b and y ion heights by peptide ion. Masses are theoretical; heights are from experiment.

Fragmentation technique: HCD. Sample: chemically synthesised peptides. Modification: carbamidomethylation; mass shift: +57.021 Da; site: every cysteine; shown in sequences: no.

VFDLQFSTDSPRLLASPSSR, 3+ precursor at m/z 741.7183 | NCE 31
175.119 4 y1
247.144 17 b2
362.171 50 b3
446.236 2 y4
475.255 5 b4
533.268 2 y5
542.317 6 y10++
585.833 41 y11++
603.314 4 b5
604.305 5 y6
643.347 4 y12++
693.870 10 y13++
737.386 60 y14++
750.382 2 b6
810.921 100 y15++
830.473 2 y8
874.950 72 y16++
931.492 32 y17++
981.502 3 b18++
989.005 79 y18++
1062.540 13 y19++

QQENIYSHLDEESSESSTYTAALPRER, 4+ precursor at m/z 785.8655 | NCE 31
175.119 20 y1
257.124 14 b2
304.162 2 y2
371.222 2 y6++
406.741 3 y7++
457.264 4 y8++
538.796 16 y9++
557.315 15 y4
589.320 15 y10++
595.287 9 y16+++
632.836 35 y11++
676.352 84 y12++
740.873 41 y13++
760.024 32 y20+++
784.389 72 y14++
789.035 16 y21+++
827.905 100 y15++
843.389 46 y22+++
863.389 4 b7
881.084 11 y23+++
892.427 41 y16++
919.098 19 y24+++
956.948 33 y17++
962.113 11 y25+++
1014.461 88 y18++
1071.003 46 y19++
1139.533 10 y20++
1183.049 14 y21++

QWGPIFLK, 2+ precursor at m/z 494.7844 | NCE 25
147.113 24 y1
260.197 22 y2
309.205 18 y5++
315.145 8 b2
337.715 24 y6++
372.167 2 b3
407.265 48 y3
430.755 3 y7++
520.349 9 y4
617.402 25 y5
674.424 100 y6
729.372 2 b6
842.456 2 b7
860.503 8 y7

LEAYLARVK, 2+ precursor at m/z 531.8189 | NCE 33
147.113 8 y1
243.134 72 b2
246.181 3 y2
293.705 2 y5++
314.171 25 b3
375.237 8 y6++
402.282 6 y3
410.756 14 y7++
473.319 34 y4
475.277 9 y8++
477.234 3 b4
586.404 50 y5
749.467 46 y6
817.457 3 b7
820.504 100 y7
916.525 1 b8
949.547 24 y8

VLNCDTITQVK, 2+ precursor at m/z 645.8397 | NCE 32
147.113 37 y1
213.160 62 b2
246.181 34 y2
327.203 20 b3
374.240 19 y3
475.287 75 y4
482.742 10 y8++
487.233 4 b4
539.763 12 y9++
588.372 21 y5
596.306 4 y10++
689.419 43 y6
703.308 4 b6
804.446 65 y7
964.477 60 y8
1045.498 3 b9
1078.520 100 y9
1191.604 12 y10

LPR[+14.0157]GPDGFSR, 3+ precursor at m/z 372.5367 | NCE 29
175.119 5 y1
262.151 6 y2
409.219 2 y3
438.282 1 b4
453.233 6 y8++
466.241 17 y4
501.759 100 y9++
581.268 3 y5
678.321 1 y6
735.342 6 y7

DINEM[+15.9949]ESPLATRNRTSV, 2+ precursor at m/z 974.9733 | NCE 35
205.118 4 y2
229.118 28 b2
343.161 38 b3
462.267 7 y4
472.204 27 b4
557.820 38 y10++
576.310 20 y5
601.336 100 y11++
619.239 3 b5
665.857 17 y12++
732.411 4 y6
739.375 10 y13++
803.896 4 y14++
822.394 3 b14++
833.459 3 y7
860.918 3 y15++
916.434 8 b16++
917.460 21 y16++
1114.633 7 y10
1201.665 6 y11